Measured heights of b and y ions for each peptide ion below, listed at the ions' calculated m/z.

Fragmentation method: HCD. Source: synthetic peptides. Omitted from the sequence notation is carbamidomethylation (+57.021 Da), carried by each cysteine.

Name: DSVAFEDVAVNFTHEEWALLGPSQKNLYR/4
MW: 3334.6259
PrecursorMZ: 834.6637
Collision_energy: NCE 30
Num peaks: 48
175.12 137 y1
203.07 355 b2
302.13 620 b3
338.18 58 y2
373.17 404 b4
451.27 41 y3
454.75 21 y7 2+
503.28 311 y8 2+
520.24 46 b5
531.79 480 y9 2+
565.31 114 y4
588.33 203 y10 2+
644.87 87 y11 2+
647.67 18 y16 3+
649.28 17 b6
680.39 40 y12 2+
681.35 25 y17 3+
693.40 101 y5
768.39 67 y19 3+
773.43 44 y13 2+
801.41 102 y20 3+
821.46 69 y6
825.09 139 y21 3+
837.95 36 y14 2+
858.12 63 y22 3+
896.46 116 y23 3+
902.47 62 y15 2+
908.49 71 y7
939.47 104 y24 3+
971.00 187 y16 2+
988.49 149 y25 3+
1005.55 491 y8
1012.17 105 y26 3+
1021.53 153 y17 2+
1062.57 999 y9
1095.06 112 y18 2+
1152.08 364 y19 2+
1175.65 337 y10
1201.62 220 y20 2+
1237.13 278 y21 2+
1286.67 53 y22 2+
1288.74 125 y11
1344.18 61 y23 2+
1359.77 90 y12
1408.70 40 y24 2+
1545.85 43 y13
1674.90 26 y14
1803.94 15 y15

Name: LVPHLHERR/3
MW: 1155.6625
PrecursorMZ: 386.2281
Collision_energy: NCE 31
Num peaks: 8
175.12 305 y1
213.16 54 b2
331.22 61 y2
355.71 153 y5 2+
424.24 289 y6 2+
472.76 999 y7 2+
522.30 66 y8 2+
597.32 57 y4

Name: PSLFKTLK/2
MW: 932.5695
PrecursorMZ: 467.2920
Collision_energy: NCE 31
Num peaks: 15
147.11 347 y1
185.09 454 b2
260.20 93 y2
298.18 87 b3
361.24 251 y3
375.25 62 y6 2+
418.77 92 y7 2+
445.24 62 b4
489.34 128 y4
573.34 87 b5
636.41 420 y5
674.39 45 b6
749.49 444 y6
787.47 43 b7
836.52 999 y7

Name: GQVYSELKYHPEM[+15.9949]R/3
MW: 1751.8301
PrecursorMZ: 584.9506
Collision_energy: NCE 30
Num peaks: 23
175.12 38 y1
186.09 999 b2
274.63 59 y4 2+
285.16 222 b3
322.15 64 y2
343.16 25 y5 2+
424.69 20 y6 2+
448.22 10 b4
451.20 10 y3
488.74 76 y7 2+
545.28 118 y8 2+
548.25 302 y4
603.30 32 b10 2+
609.80 85 y9 2+
653.32 402 y10 2+
685.31 152 y5
734.85 623 y11 2+
777.38 6 b7
784.38 576 y12 2+
848.37 157 y6
976.47 44 y7
1089.55 7 y8
1305.63 9 y10

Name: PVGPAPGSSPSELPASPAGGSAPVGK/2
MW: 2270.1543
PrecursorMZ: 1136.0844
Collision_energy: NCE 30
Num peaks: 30
147.11 41 y1
197.13 97 b2
204.13 261 y2
254.15 183 b3
351.20 59 b4
400.26 898 y4
422.24 538 b5
471.29 183 y5
558.32 71 y6
576.31 52 b7
615.35 90 y7
663.35 133 b8
672.37 177 y8
750.38 286 b9
761.40 62 y17 2+
840.46 642 y10
925.47 679 y21 2+
927.49 230 y11
1009.51 170 y23 2+
1038.02 465 y24 2+
1063.51 150 b12
1095.58 999 y13
1176.59 437 b13
1208.66 197 y14
1431.71 182 b16
1521.79 406 y17
1608.82 113 y18
1752.88 47 y20
1849.93 294 y21
1871.91 65 b22

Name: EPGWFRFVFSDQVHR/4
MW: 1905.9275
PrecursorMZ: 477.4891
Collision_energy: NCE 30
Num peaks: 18
156.59 106 y2 2+
175.12 566 y1
206.13 91 y3 2+
270.16 144 y4 2+
312.18 904 y2
327.67 253 y5 2+
371.19 485 y6 2+
411.25 698 y3
430.89 122 y10 3+
444.72 493 y7 2+
479.92 999 y11 3+
539.30 666 y4
560.95 169 y13 3+
654.33 594 y5
719.37 438 y11 2+
741.36 893 y6
888.43 340 y7
889.45 193 y14 2+

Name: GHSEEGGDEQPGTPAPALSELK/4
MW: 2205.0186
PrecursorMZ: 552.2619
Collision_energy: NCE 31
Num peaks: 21
147.11 260 y1
195.09 254 b2
260.20 303 y2
282.12 105 b3
327.63 75 b7 2+
379.23 798 y7 2+
385.14 102 b8 2+
411.16 172 b4
449.66 173 b9 2+
476.27 259 y4
540.20 234 b5
589.36 316 y5
597.23 235 b6
654.25 236 b7
660.39 246 y6
757.45 999 y7
769.27 537 b8
828.48 214 y8
898.32 241 b9
925.54 134 y9
1026.38 129 b10

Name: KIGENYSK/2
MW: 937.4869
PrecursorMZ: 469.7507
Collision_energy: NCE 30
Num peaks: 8
147.11 410 y1
234.14 131 y2
397.21 103 y3
511.25 93 y4
697.32 999 y6
705.36 246 b6
792.39 111 b7
810.40 667 y7

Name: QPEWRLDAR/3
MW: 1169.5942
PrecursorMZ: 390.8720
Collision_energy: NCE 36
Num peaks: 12
175.12 214 y1
181.10 197 y3 2+
226.12 7 b2
246.16 999 y2
315.69 78 y5 2+
361.18 128 y3
408.73 179 y6 2+
463.23 18 b7 2+
473.25 78 y7 2+
474.27 110 y4
498.75 10 b8 2+
521.78 36 y8 2+

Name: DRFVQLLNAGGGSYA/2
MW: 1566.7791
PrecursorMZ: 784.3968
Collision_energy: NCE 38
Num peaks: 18
253.12 983 y2
272.14 192 b2
419.20 147 b3
436.75 114 b7 2+
493.77 67 b8 2+
511.21 51 y6
518.27 361 b4
529.29 313 b9 2+
582.25 53 y7
646.33 839 b5
759.41 999 b6
872.50 850 b7
986.54 709 b8
1057.58 290 b9
1114.60 276 b10
1171.62 196 b11
1228.64 210 b12
1315.68 248 b13

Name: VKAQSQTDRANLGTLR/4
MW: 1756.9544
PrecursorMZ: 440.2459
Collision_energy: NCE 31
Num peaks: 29
175.12 162 y1
195.13 21 y3 2+
223.64 4 y4 2+
228.17 91 b2
257.65 39 b5 2+
280.18 4 y5 2+
288.20 119 y2
299.21 27 b3
321.68 6 b6 2+
389.25 218 y3
427.27 21 b4
446.27 432 y4
450.77 166 y8 2+
507.77 8 b9 2+
508.29 260 y9 2+
514.30 28 b5
543.29 57 b10 2+
553.64 201 y15 3+
558.81 999 y10 2+
600.31 199 b11 2+
622.84 112 y11 2+
642.36 14 b6
666.35 126 y12 2+
673.40 23 y6
685.36 7 b13 2+
730.38 34 y13 2+
744.44 30 y7
765.90 68 y14 2+
858.43 8 b8

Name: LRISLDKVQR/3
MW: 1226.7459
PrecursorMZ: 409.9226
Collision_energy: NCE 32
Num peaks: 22
175.12 298 y1
201.63 28 y3 2+
235.66 36 b4 2+
265.67 113 y4 2+
270.19 149 b2
303.18 585 y2
323.19 43 y5 2+
379.73 16 y6 2+
383.28 58 b3
402.25 999 y3
423.25 22 y7 2+
463.30 59 b8 2+
470.31 492 b4
479.79 20 y8 2+
530.34 325 y4
557.84 35 y9 2+
583.39 187 b5
645.37 268 y5
698.42 605 b6
758.45 22 y6
826.51 87 b7
845.48 22 y7

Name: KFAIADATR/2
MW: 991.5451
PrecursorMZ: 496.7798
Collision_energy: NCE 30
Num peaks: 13
175.12 115 y1
276.17 106 y2
276.17 106 b2
347.20 289 y3
347.21 289 b3
460.29 38 b4
462.23 99 y4
533.27 409 y5
646.35 344 y6
646.36 344 b6
717.39 999 y7
717.39 999 b7
864.46 830 y8